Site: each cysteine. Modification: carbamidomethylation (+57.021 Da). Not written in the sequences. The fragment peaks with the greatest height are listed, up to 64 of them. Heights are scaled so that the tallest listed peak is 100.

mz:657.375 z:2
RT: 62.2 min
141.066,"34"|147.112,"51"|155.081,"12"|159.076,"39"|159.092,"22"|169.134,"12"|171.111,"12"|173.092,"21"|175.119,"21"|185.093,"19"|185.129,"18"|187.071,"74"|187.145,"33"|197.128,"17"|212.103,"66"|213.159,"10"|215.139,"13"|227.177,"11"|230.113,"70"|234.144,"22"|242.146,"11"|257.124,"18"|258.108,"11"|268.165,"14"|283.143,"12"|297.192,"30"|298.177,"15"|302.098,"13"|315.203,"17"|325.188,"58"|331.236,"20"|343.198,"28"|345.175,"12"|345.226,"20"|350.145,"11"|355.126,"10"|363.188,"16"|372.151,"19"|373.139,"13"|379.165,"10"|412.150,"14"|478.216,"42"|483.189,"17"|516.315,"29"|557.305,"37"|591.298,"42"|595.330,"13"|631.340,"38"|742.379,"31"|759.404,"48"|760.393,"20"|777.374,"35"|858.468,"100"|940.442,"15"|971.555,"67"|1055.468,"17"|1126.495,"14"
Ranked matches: {"GATLLVQDGQAIK": "99%"}
Mods: none | Calculated monoisotopic mass: 1312.7351 Da | Bonds covered: 8 of 12 | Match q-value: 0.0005 | Organism: Cupriavidus metallidurans | Neutral mass: 1312.735 Da
Peak identities: 147.112: y1; 155.081: internal AT-H2O; 173.092: internal AT; 185.129: internal AI; 187.145: internal TL-CO; 197.128: internal TL-H2O; 212.103: b3-H2O; 213.159: internal LV; 215.139: internal TL; 227.177: internal LL; 230.113: b3; 257.124: internal GQA; 315.203: a4; 325.188: b4-H2O; 331.236: y3; 343.198: b4; 372.151: internal DGQA; 516.315: y5; 631.340: y6; 742.379: y7-NH3; 759.404: y7; 858.468: y8; 971.555: y9

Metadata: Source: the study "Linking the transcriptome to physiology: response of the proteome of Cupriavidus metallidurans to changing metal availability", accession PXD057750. The origin of the sample is Cupriavidus metallidurans CH34. Sample conditions: medium: Tris-buffered mineral salt medium with sodium gluconate. Digested with trypsin. Fragmentation was carried out by HCD, with Orbitrap Exploris 480 as the instrument.